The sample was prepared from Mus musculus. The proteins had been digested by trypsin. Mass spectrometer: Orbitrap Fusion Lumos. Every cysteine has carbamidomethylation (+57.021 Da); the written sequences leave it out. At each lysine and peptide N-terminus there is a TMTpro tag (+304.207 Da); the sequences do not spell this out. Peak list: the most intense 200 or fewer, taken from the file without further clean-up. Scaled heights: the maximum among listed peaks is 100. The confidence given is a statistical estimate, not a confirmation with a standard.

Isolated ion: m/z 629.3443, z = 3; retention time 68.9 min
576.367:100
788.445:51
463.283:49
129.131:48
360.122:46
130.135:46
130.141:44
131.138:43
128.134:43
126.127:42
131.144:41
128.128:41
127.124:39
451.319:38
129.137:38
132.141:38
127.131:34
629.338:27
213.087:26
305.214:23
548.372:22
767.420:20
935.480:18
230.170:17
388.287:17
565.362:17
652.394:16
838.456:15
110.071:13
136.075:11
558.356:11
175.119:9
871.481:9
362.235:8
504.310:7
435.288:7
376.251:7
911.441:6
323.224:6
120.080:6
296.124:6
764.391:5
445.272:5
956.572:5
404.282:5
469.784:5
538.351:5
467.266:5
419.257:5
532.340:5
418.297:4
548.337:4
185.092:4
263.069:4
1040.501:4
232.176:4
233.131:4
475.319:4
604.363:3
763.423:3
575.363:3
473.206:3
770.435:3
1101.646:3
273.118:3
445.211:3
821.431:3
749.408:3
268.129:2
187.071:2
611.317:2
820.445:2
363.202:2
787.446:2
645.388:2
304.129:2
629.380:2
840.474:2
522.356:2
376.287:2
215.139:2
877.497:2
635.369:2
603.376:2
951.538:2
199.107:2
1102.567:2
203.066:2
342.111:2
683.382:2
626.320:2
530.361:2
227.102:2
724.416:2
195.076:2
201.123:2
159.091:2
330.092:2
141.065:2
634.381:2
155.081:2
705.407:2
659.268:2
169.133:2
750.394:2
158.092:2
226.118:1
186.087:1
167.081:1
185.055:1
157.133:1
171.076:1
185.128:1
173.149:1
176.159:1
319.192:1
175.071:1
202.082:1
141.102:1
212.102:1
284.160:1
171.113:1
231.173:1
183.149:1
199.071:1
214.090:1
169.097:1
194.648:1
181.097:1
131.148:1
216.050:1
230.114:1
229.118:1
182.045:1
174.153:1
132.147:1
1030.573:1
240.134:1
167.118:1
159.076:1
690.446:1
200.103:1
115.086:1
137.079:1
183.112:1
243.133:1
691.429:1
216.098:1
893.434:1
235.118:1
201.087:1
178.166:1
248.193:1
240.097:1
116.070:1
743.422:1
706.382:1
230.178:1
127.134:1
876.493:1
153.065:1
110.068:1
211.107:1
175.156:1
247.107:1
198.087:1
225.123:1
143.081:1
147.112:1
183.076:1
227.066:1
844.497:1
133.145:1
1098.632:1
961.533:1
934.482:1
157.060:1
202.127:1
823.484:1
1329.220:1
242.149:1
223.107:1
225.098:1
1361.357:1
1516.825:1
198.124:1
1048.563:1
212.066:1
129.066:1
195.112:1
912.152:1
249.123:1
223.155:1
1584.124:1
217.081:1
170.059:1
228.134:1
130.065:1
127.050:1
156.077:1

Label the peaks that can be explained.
{"126.127": "reporter ion", "127.124": "reporter ion", "127.131": "reporter ion", "127.134": "reporter ion", "128.128": "reporter ion", "128.134": "reporter ion", "129.131": "reporter ion", "129.137": "reporter ion", "130.135": "reporter ion", "130.141": "reporter ion", "131.138": "reporter ion", "131.144": "reporter ion", "131.148": "reporter ion", "132.141": "reporter ion", "132.147": "reporter ion", "133.145": "reporter ion", "157.133": "internal-IA-28", "159.076": "internal-AD-28", "175.071": "internal-DS-28", "185.055": "internal-DS-18", "185.092": "internal-PD-28", "185.128": "internal-IA", "187.071": "internal-AD", "202.082": "internal-SN", "203.066": "internal-DS", "213.087": "internal-PD", "214.090": "internal-PD M+1", "215.139": "internal-TI", "263.069": "internal-DM[+15.9949]", "305.214": "intact tag", "360.122": "internal-PDM[+15.9949]", "362.235": "b1", "435.288": "a2", "445.272": "b2-18", "451.319": "y1", "463.283": "b2", "467.266": "y6-18^2+", "473.206": "internal-IPDM[+15.9949]", "548.337": "y2-17", "548.372": "a3", "558.356": "b3-18", "565.362": "y2", "576.367": "b3", "634.381": "y3-18", "635.369": "y3-17", "652.394": "y3", "659.268": "internal-PDM[+15.9949]IAD", "749.408": "y4-18", "750.394": "y4-17", "767.420": "y4", "770.435": "b5-18", "788.445": "b5", "820.445": "y5-18", "821.431": "y5-17", "838.456": "y5", "871.481": "b6-64", "935.480": "b6", "951.538": "y6", "1048.563": "b7"}

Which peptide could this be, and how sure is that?
GTIPDM[+15.9949]IADSNK, probability 0.99

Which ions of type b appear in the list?
b1, b2, b3, b5, b6 and b7.

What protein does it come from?
NEDD8-activating enzyme E1 regulatory subunit (Nae1, Q8VBW6), residues 327 to 338.